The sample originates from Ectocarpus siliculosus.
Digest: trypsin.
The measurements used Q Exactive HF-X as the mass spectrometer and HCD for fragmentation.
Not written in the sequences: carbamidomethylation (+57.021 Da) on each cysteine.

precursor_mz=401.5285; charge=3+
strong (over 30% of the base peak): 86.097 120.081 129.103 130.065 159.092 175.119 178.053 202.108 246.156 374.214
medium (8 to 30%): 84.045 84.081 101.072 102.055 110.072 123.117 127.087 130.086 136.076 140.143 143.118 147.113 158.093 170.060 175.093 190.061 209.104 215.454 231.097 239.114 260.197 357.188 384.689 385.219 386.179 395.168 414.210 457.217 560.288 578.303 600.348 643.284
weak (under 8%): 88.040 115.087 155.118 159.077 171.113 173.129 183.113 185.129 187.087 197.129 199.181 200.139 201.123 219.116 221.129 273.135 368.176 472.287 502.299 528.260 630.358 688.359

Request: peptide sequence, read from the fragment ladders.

Converting the precursor at m/z 401.5285 (3+) to neutral mass gives 1201.564 Da.

For the y series, read from the C-terminus and start from water plus a proton (19.018):
y1 175.119: +156.101 = R
y2 246.156: +71.037 = A
y3 374.214: +128.058 = Q
y4 560.288: +186.074 = W
Step from the last y ion to MH+: 642.28 = a gap, left open

b series | from N-terminus | start H+ (1.007):
b 386.179: +385.172 = a gap, left open
b 457.217: +71.038 = A
b 528.260: +71.043 = A
b 643.284: +115.024 = D

Reading, N- to C-terminus: [gap 385.172]AADWQAR (unresolved stretches are given as masses).

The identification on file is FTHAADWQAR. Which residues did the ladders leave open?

385.172 Da is FTH, whose residues add up to 385.175.
Whole peptide: calculated 1201.563 Da, measured 1201.564.

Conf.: 99%
Fragment ions:
175.119 y1
120.081 imm. F
159.092 imm. W
246.156 y2
374.214 y3
110.072 imm. H
357.188 y3-NH3
84.045 imm. Q-NH3
101.072 imm. Q
643.284 b6
158.093 y1-NH3
395.168 int(HAAD)
386.179 b3
560.288 y4
457.217 b4
88.040 imm. D
528.260 b5
221.129 a2
273.135 y7³⁺
368.176 b3-H2O